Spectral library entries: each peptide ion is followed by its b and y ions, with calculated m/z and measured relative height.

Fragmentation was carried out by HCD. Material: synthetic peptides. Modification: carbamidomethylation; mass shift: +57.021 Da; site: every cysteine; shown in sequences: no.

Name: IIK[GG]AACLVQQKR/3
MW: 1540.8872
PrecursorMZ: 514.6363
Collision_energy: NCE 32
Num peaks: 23
175.119 310 y1
227.175 110 b2
280.169 20 y4^2
303.214 70 y2
329.703 50 y5^2
386.213 30 b6^2
386.245 20 y6^2
431.272 180 y3
442.755 40 b7^2
466.261 110 y7^2
469.313 60 b3
501.779 150 y8^2
537.298 430 y9^2
540.350 10 b4
559.331 669 y4
611.388 20 b5
658.367 999 y10^2
714.909 250 y11^2
771.484 190 y6
884.502 110 b7
931.514 190 y7
1002.551 260 y8
1073.588 190 y9

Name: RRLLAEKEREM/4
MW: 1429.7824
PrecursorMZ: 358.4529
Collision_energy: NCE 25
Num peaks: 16
150.058 119 y1
157.108 71 b2^2
213.650 24 b3^2
270.192 71 b4^2
305.711 547 b5^2
332.870 166 b8^3
370.232 999 b6^2
384.904 214 b9^3
427.918 571 b10^3
435.202 380 y3
446.713 119 y7^2
498.801 48 b8^2
503.255 71 y8^2
564.245 904 y4
692.340 143 y5
892.419 24 y7

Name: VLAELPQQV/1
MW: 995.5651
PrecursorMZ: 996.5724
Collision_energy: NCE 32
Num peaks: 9
213.160 100 b2
246.145 240 y2
284.197 100 b3
374.203 60 y3
413.239 230 b4
471.256 999 y4
526.324 70 b5
584.340 120 y5
879.493 20 b8

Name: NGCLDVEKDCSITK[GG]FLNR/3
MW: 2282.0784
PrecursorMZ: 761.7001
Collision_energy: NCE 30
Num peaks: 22
172.072 130 b2
175.119 360 y1
289.162 230 y2
332.102 589 b3
402.246 240 y3
446.754 250 y6^2
549.314 529 y4
560.213 90 b5
748.388 300 y11^2
791.452 400 y5
812.909 420 y12^2
862.443 420 y13^2
867.893 80 b14^2
892.500 999 y6
919.957 869 y14^2
976.499 809 y15^2
1005.584 190 y7
1056.514 230 y16^2
1085.025 150 y17^2
1092.616 260 y8
1252.647 140 y9
1367.674 170 y10

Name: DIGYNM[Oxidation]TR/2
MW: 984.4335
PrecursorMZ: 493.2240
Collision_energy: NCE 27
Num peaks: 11
175.119 20 y1
229.118 200 b2
276.167 30 y2
286.140 80 b3
350.658 20 y5^2
379.169 40 y6^2
423.202 20 y3
435.711 20 y7^2
537.245 200 y4
700.308 80 y5
757.330 999 y6

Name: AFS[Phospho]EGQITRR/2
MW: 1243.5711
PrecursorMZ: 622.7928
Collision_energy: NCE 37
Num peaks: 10
175.119 849 y1
219.113 160 b2
331.220 30 y2
337.209 40 y5^2
365.720 999 y6^2
430.241 400 y7^2
432.268 110 y3
545.352 70 y4
730.432 160 y6
859.474 70 y7

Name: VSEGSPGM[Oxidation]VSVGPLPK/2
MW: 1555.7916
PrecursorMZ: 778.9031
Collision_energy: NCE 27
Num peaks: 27
147.113 20 y1
187.108 90 b2
244.166 380 y2
316.150 30 b3
373.172 40 b4
454.302 60 y4
460.204 130 b5
472.268 20 y9^2
511.324 300 y5
549.305 999 y11^2
592.821 130 y12^2
610.392 80 y6
621.332 30 y13^2
685.853 70 y14^2
697.424 240 y7
729.369 70 y15^2
761.313 30 b8
796.493 130 y8
860.382 30 b9
943.528 40 y9
1000.550 90 y10
1046.482 20 b11
1097.602 819 y11
1184.634 50 y12
1241.656 100 y13
1313.641 20 b14
1370.698 30 y14

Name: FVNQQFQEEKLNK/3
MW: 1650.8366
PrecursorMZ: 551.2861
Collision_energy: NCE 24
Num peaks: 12
247.144 160 b2
261.156 10 y2
361.187 20 b3
374.240 10 y3
518.277 40 y8^2
582.306 50 y9^2
617.304 20 b5
646.336 70 y10^2
703.357 999 y11^2
752.891 130 y12^2
760.420 20 y6
1035.547 20 y8

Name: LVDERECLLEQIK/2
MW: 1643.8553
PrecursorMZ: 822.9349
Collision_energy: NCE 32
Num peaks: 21
147.113 579 y1
213.160 90 b2
260.197 450 y2
328.187 50 b3
388.255 190 y3
451.705 50 b7^2
508.247 80 b8^2
517.298 210 y4
564.790 80 b9^2
594.824 90 y9^2
629.311 210 b10^2
659.345 999 y10^2
693.340 170 b11^2
716.859 70 y11^2
902.404 170 b7
903.497 50 y7
1015.488 350 b8
1128.572 500 b9
1257.614 859 b10
1385.673 619 b11
1498.757 190 b12

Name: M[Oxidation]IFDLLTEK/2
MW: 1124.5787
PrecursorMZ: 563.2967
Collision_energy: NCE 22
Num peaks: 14
147.113 30 y1
261.127 340 b2
276.155 30 y2
377.203 130 y3
408.195 120 b3
433.237 10 y7^2
490.287 100 y4
523.222 50 b4
603.371 80 y5
636.306 40 b5
718.398 240 y6
749.390 50 b6
865.467 999 y7
978.551 70 y8

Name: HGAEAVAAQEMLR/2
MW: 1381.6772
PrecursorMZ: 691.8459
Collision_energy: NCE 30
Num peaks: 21
175.119 230 y1
195.088 869 b2
266.125 350 b3
395.167 370 b4
419.243 100 y3
466.204 340 b5
482.728 30 b10^2
548.286 60 y4
565.273 300 b6
636.310 180 b7
676.345 130 y5
707.347 90 b8
747.382 260 y6
818.419 689 y7
917.487 490 y8
964.448 60 b10
988.524 430 y9
1117.567 450 y10
1188.604 629 y11
1208.573 40 b12
1245.626 999 y12

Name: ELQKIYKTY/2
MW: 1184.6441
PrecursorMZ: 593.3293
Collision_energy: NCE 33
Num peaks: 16
182.081 839 y1
243.134 190 b2
283.129 999 y2
371.193 220 b3
411.224 400 y3
472.266 110 y7^2
499.287 120 b4
502.792 340 b8^2
528.808 140 y8^2
574.287 350 y4
612.372 460 b5
687.371 250 y5
775.435 310 b6
815.466 589 y6
903.530 100 b7
943.525 210 y7